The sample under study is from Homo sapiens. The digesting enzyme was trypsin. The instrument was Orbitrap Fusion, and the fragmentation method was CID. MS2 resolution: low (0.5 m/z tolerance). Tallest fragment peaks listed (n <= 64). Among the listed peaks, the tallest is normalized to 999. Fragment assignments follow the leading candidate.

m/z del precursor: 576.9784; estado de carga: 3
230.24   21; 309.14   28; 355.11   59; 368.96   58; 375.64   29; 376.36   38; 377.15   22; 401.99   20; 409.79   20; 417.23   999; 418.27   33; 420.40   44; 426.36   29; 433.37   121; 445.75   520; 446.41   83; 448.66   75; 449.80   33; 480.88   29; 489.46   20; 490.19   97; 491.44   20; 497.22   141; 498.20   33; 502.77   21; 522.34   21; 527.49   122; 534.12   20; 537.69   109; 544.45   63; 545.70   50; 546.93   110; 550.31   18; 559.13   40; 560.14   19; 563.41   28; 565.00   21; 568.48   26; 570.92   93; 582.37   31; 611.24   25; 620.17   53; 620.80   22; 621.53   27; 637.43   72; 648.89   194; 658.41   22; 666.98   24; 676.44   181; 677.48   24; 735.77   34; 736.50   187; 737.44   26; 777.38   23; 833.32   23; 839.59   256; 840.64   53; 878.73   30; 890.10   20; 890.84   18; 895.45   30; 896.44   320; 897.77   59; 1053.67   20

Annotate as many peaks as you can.
376.36 y1 +K(tmt); 433.37 y2 +G; 582.37 y3 +C(mmts); 736.50 y5 +PG; 417.23 y6++ +P; 445.75 y7++ +G; 1053.67 y8 +Y; 527.49 y8++; 563.41 b3 +(tmt)-GYL; 676.44 b4 +L; 839.59 b5 +Y; 896.44 b6 +G; 497.22 b7++ +P; 648.89 b10++ +PGC(mmts); 737.44 y5 13C; 840.64 b5 13C

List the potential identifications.
#1 (tmt)-GYLLYGPPGC(mmts)GK(tmt): 99%

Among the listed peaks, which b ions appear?
b3, b4, b5, b6, b7 and b10.